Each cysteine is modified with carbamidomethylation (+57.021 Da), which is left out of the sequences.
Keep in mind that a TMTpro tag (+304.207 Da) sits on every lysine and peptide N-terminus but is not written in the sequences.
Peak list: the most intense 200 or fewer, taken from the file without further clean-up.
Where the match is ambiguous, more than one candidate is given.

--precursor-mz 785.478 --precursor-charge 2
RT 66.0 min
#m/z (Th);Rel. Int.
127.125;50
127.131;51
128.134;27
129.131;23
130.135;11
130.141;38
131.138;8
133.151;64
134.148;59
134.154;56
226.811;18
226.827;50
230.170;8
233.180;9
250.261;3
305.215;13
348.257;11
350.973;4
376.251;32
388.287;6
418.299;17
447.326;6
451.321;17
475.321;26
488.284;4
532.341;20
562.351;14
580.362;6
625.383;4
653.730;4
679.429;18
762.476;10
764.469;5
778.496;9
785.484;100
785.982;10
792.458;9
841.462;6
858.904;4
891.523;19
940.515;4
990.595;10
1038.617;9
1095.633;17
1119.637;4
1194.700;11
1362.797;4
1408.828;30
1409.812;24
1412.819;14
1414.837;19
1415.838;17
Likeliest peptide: AVGPYVVT(+27.99)K (confidence 90%)
PTMs: formylation on T8
Neutral mass: 1568.941 Da
Residues whose order the peaks leave open: P4-Y5
Fragment matches: 133.15 reporter ion, 134.15 reporter ion, 134.15 reporter ion, 127.13 reporter ion, 127.13 reporter ion, 130.14 reporter ion, 376.25 b1, 128.13 reporter ion, 475.32 b2, 129.13 reporter ion, 532.34 b3, 891.52 b6, 679.43 y3, 1095.63 y7, 451.32 y1, 562.35 y2-18, 305.22 cleaved tag, 1194.70 y8, 130.14 reporter ion, 348.26 a1, 990.60 b7, 778.50 y4, 1038.62 y6, 792.46 b5, 131.14 reporter ion, 447.33 a2, 580.36 y2, 1119.64 b8

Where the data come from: The peptides come from proteins digested with trypsin. Which instrument? Orbitrap Fusion Lumos.